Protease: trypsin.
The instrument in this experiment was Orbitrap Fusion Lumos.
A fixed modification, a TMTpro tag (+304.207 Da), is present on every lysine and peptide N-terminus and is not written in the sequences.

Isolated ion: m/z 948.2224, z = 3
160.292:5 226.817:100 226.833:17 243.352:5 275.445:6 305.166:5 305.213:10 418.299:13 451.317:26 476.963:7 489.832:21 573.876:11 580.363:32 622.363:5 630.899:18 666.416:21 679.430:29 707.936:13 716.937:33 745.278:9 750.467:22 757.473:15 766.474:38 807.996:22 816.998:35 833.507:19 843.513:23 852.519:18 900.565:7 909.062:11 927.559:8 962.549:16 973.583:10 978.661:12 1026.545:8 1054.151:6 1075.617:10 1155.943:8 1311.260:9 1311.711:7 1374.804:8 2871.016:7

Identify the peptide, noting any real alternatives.
LKQPANATVTAIEM[Oxidation]AVEK
Estimated confidence: high, 99%

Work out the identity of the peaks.
- 305.213: tag ion
- 418.299: b1+
- 451.317: y1+
- 489.832: b3++
- 573.876: b5++
- 580.363: y2+
- 630.899: b6++
- 666.416: b7++
- 679.430: y3+
- 707.936: b8-H2O++
- 716.937: b8++
- 750.467: y4+
- 757.473: b9-H2O++
- 766.474: b9++
- 807.996: b10-H2O++
- 816.998: b10++
- 833.507: y5-CH4SO+
- 843.513: b11-H2O++
- 852.519: b11++
- 909.062: b12++
- 962.549: y6-CH4SO+
- 973.583: b13++
- 978.661: b3+
- 1026.545: y6+
- 1311.711: y9+

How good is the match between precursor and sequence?
Expected m/z 948.2225; deviation -0.1 ppm.